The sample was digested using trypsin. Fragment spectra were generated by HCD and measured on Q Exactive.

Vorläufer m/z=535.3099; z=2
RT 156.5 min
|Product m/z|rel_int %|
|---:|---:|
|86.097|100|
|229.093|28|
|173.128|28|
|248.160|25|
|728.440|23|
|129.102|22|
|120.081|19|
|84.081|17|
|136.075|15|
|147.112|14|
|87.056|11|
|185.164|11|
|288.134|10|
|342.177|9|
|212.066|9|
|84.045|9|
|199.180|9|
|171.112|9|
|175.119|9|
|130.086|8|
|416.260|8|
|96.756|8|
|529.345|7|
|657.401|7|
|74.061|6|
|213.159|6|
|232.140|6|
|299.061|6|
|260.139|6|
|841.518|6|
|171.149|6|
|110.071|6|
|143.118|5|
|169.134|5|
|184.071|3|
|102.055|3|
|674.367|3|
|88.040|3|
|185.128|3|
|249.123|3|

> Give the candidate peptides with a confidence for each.
NNIAQIALGR 99%

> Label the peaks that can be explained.
175.119: y1, 232.140: y2, 416.260: y4, 529.345: y5, 657.401: y6, 728.440: y7, 841.518: y8, 229.093: b2, 342.177: b3, 212.066: b2-NH3, 87.056: a1, 143.118: int LG-CO, 171.112: int LG, 185.128: int IA, 84.045: imm Q-NH3, 86.097: imm L/I

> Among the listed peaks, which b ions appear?
b2 and b3.

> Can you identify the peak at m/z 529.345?
The peak at m/z 529.345 belongs to y5, i.e. the last 5 residues (IALGR), charge 1+.

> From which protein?
Ribosome assembly factor mrt4 (TRIADDRAFT_51180, B3SD18, Trichoplax adhaerens), residues 70 to 79.